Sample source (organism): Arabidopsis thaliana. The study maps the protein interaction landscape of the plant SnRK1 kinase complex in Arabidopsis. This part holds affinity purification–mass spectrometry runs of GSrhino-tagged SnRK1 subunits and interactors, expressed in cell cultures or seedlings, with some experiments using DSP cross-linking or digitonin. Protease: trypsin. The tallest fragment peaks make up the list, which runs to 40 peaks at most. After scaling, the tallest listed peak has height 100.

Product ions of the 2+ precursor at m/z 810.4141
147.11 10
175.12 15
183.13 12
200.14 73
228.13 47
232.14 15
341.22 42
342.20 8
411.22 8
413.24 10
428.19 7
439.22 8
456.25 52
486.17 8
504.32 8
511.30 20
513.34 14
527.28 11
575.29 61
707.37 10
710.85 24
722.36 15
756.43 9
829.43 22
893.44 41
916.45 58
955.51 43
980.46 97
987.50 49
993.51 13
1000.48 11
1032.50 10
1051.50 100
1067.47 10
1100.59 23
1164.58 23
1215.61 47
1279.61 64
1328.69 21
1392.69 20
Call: NLLDLASGNFPVM[+15.9949]GR (95%)
Modifications: oxidation on M13
Mass error: -0.0 ppm
Matched intensity: 74%
Cleavages seen: 10 of 14
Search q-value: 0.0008
Source protein: Probable alpha,alpha-trehalose-phosphate synthase [UDP-forming] 7 (TPS7, Q9LMI0)
Protein's organism: Arabidopsis thaliana
Observed mass: 1618.814 Da
Order not shown by the fragments: N1-L2, G8-N9, P11-M13
Fragment annotation: 175.12 y1; 200.14 a2; 228.13 b2; 232.14 y2; 341.22 b3; 413.24 internal-LDLA; 439.22 b4-NH3; 456.25 b4; 511.30 y5-CH4SO; 575.29 y5; 722.36 y6; 829.43 y8-CH4SO; 893.44 y8; 980.46 y9; 987.50 y10-CH4SO; 1051.50 y10; 1100.59 y11-CH4SO; 1164.58 y11; 1215.61 y12-CH4SO; 1279.61 y12; 1392.69 y13